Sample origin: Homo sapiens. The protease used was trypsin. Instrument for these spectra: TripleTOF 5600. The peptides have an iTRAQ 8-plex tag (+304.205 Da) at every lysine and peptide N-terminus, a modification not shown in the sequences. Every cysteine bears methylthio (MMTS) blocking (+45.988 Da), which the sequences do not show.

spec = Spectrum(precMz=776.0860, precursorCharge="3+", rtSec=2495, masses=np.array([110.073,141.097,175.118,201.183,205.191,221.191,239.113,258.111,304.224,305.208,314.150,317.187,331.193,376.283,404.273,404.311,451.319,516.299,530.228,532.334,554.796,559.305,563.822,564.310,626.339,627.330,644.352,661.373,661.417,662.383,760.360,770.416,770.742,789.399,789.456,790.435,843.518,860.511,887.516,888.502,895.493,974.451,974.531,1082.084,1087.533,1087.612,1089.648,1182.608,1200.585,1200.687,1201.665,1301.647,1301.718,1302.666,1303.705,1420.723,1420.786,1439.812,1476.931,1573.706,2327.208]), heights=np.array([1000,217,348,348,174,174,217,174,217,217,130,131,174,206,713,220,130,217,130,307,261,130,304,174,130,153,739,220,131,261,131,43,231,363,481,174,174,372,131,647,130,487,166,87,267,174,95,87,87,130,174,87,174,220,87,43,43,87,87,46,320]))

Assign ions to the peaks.
175.118 → y1 +R
317.187 → y3 +AA
516.299 → y5 +AQ
644.352 → y6 +Q
974.451 → y9 +SQD
1087.533 → y10 +L
1301.647 → y12 +TL
404.273 → b1 +V
532.334 → b2 +Q
661.373 → b3 +E
789.456 → b4 +Q
888.502 → b5 +V
563.822 → b7++ +HT
1439.812 → b10 +LLS
627.330 → y6-NH3
1182.608 → y11-H2O
1420.723 → y13-H2O
554.796 → b7-H2O++
376.283 → a1
860.511 → a5
770.416 → p-NH3+++
239.113 → internal-HT
110.073 → H immonium
305.208 → cleaved tag

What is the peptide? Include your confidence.
VQEQVHTLLSQDQAQAAR 0.99

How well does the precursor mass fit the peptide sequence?
+0.8 ppm, based on a calculated m/z of 776.0854.

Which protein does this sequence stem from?
Cytoskeleton-associated protein 4 (CKAP4, Q07065), residues 506 to 523.